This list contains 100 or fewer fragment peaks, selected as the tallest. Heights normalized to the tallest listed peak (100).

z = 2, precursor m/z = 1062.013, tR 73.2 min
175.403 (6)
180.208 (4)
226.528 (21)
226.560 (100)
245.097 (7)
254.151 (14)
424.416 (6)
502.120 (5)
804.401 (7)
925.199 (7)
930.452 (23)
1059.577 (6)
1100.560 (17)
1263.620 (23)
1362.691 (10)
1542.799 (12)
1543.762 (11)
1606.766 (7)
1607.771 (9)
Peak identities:
930.452  y8
1100.560  y10 +GL
1263.620  y11 +Y
1362.691  y12 +V
1606.766  y14 +PM[Oxidation]
254.151  b3-H2O
1607.771  y14+i
Assignment: ATVMNPM[Oxidation]VYGLPTEEEIGR - 80%; ATVM[Oxidation]NPMVYGLPTEEEIGR - 10%
The doubt is over which residue is modified.

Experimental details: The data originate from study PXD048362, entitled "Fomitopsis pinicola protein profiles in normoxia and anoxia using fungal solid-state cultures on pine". Organism: Fomitopsis pinicola. Digestion was done with trypsin. Analysis was carried out on Orbitrap Exploris 480.